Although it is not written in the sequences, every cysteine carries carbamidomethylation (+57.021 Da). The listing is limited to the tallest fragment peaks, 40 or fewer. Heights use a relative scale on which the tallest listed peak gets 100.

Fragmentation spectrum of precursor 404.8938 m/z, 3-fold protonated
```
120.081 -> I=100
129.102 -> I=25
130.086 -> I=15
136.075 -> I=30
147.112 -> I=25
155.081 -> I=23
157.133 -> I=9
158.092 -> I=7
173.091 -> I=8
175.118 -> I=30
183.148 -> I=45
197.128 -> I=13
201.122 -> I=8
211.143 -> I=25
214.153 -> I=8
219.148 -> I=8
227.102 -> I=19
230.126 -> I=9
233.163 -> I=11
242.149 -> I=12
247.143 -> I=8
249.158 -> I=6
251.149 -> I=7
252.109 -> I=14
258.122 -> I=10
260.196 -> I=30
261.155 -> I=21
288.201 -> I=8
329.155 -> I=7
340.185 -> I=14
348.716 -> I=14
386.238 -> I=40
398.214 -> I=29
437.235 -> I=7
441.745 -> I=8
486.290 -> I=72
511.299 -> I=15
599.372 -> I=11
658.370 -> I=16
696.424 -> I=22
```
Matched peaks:
147.11,y1 +K
261.16,y2 +N
398.21,y3 +H
511.30,y4 +I
658.37,y5 +F
129.10,y1-H2O
130.09,y1-NH3
441.75,y7-NH3^2+
173.09,a2
120.08,imm F
Top candidate: EALQLFIHNK
Confidence: high
Formula: C56H89N15O15; Calculated mass: 1211.6663 Da; Cleavages seen: 5 of 9; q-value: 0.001; Source protein: Procollagen-lysine,2-oxoglutarate 5-dioxygenase 2 (Plod2, Q9R0B9); Position in protein: 326-335

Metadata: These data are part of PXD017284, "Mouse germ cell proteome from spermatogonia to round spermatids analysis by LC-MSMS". Material from Mus musculus was analysed. Sample details: material: male germ cells; fraction: fraction 3. enzyme=trypsin. Tandem mass spectra were obtained on Q Exactive HF by means of HCD fragmentation.